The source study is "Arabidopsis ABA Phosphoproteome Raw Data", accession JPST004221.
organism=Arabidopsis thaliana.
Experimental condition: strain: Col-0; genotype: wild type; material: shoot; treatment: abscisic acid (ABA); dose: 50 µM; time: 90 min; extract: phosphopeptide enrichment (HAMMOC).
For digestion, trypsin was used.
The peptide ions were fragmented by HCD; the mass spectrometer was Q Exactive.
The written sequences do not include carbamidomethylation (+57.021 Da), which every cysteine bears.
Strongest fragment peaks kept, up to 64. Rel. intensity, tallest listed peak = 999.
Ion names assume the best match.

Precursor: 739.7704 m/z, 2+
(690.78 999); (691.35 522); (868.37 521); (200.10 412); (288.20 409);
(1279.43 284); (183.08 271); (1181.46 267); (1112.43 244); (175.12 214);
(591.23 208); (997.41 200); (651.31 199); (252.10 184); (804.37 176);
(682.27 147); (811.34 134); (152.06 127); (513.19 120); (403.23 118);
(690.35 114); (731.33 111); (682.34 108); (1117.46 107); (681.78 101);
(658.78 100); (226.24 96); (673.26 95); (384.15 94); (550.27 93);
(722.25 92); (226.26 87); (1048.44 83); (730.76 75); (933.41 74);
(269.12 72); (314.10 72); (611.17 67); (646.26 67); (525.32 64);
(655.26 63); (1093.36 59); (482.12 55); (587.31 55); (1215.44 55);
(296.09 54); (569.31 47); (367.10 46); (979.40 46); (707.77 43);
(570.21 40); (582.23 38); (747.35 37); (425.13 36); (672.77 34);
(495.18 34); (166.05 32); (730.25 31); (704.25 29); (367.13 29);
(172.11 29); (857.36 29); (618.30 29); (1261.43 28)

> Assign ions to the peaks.
690.78 p-H3PO4++; 868.37 y7; 200.10 b2; 288.20 y2; 1279.43 y10; 183.08 b2-NH3; 1181.46 y10-H3PO4; 1112.43 y9; 175.12 y1; 591.23 y10-H3PO4++; 997.41 y8; 651.31 y5; 804.37 y7-CH4SO; 811.34 y6; 513.19 b5-H3PO4; 403.23 y3; 384.15 b4-H3PO4; 550.27 y4; 1048.44 y9-CH4SO; 730.76 p-H2O++; 933.41 y8-CH4SO; 269.12 b3-H3PO4; 611.17 b5; 655.26 y11-H3PO4++; 1093.36 b10-H3PO4; 587.31 y5-CH4SO; 1215.44 y10-CH4SO; 367.10 b3; 979.40 y8-H2O; 707.77 p-CH4SO++; 570.21 b6-H3PO4; 747.35 y6-CH4SO; 730.25 b7-H3PO4; 704.25 y11++; 172.11 a2; 1261.43 y10-H2O

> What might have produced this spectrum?
AQS[Phospho]DEGCTM[Oxidation]DLR
How sure: 99%

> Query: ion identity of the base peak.
m/z 690.78 corresponds to p-H3PO4++, i.e. the whole peptide after loss of phosphoric acid.

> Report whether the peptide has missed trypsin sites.
Missed cleavages: none.

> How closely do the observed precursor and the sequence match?
The calculated m/z equals 739.7680; accordingly, the error equals +3.2 ppm.